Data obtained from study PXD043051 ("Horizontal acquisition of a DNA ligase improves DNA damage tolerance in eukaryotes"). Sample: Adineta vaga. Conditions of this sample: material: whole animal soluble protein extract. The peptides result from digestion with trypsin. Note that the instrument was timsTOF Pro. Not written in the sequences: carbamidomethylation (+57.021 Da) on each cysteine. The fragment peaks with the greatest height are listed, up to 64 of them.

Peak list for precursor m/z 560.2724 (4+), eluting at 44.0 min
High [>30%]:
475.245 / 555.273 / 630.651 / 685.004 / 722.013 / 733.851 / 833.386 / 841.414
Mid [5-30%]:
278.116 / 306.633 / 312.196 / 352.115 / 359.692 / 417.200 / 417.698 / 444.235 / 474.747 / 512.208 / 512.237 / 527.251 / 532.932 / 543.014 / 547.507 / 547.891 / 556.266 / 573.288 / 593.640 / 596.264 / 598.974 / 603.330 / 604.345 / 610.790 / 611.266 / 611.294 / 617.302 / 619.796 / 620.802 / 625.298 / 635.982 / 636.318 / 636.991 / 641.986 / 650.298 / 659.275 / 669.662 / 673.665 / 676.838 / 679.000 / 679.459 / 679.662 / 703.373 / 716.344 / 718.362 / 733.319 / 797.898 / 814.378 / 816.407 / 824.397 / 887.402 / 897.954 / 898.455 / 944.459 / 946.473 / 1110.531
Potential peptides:
1. GQEEISKDIEYIDDKYHR [almost certain]
Formula: C97H148N26O35 | Monoisotopic mass: 2237.0600 Da | Mass error: +0.2 ppm | Explained intensity: 48% | Order not fixed by the main ion series: G1-Q2, Y16-R18
Marked peaks: 475.25 -> y(3) | 603.33 -> y(4) | 718.36 -> y(5) | 359.69 -> y(5)++ | 833.39 -> y(6) | 417.20 -> y(6)++ | 946.47 -> y(7) | 555.27 -> y(8)++ | 619.80 -> y(9)++ | 733.85 -> y(11)++ | 797.90 -> y(12)++ | 841.41 -> y(13)++ | 897.95 -> y(14)++ | 598.97 -> y(14)+++ | 641.99 -> y(15)+++ | 685.00 -> y(16)+++ | 887.40 -> b(8) | 610.79 -> y(9)-H2O++ | 556.27 -> b(10)-H2O++ | 611.29 -> y(9)-H2O++ M+1 | 898.46 -> y(14)++ M+1